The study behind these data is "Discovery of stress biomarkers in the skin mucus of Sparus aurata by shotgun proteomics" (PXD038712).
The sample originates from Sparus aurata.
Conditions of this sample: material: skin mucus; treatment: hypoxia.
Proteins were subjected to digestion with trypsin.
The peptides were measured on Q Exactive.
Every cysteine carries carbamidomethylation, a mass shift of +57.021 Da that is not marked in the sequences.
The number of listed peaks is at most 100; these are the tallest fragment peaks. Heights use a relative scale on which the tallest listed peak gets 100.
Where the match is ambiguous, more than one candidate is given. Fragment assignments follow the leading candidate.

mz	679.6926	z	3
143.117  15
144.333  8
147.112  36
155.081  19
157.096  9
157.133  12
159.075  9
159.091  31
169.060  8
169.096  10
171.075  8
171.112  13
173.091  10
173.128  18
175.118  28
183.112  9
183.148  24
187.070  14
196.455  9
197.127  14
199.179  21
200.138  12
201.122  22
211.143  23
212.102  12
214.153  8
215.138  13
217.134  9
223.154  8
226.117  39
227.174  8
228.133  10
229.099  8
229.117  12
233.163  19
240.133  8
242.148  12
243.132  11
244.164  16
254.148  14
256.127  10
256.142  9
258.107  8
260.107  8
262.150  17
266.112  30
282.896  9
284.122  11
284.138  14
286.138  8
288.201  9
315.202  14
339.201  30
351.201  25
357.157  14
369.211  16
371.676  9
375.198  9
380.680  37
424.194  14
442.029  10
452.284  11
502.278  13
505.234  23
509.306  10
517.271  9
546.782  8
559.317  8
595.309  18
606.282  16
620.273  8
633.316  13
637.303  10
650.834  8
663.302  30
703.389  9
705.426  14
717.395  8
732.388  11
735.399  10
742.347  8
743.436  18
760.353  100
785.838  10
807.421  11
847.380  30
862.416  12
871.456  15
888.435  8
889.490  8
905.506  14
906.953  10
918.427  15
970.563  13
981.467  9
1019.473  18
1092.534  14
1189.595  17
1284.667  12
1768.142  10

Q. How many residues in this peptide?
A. It has 21 residues.

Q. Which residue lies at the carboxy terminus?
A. It is arginine (R).

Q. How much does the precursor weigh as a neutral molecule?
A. 2036.056 Da, i.e. (m/z − 1.00728) × 3.

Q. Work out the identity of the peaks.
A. 175.12 (y1 +R), 262.15 (y2 +S), 505.23 (y5 +GGE), 606.28 (y6 +T), 663.30 (y7 +G), 760.35 (y8 +P), 380.68 (y8^2), 847.38 (y9 +S), 424.19 (y9^2), 918.43 (y10 +A), 1019.47 (y11 +T), 187.07 (b2 +EG), 284.12 (b3 +P), 735.40 (b7), 905.51 (b9 +LG), 742.35 (y8-18), 371.68 (y8-18^2), 169.06 (b2-18), 266.11 (b3-18), 717.40 (b7-18), 159.08 (a2), 256.13 (a3), 339.20 (internal-LPQ), 452.28 (internal-LPQI), 509.31 (internal-PQILG)

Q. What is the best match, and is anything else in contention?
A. EGPLPQILGLTASPGTGGESR
Confidence: almost certain

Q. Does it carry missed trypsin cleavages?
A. Count: 0.

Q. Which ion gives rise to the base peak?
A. The peak at m/z 760.353 comes from y8, that is, the last 8 residues (PGTGGESR), charge 1+.

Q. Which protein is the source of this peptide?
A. RNA helicase (DHX58, A0A671XPU7), residues 189 to 209.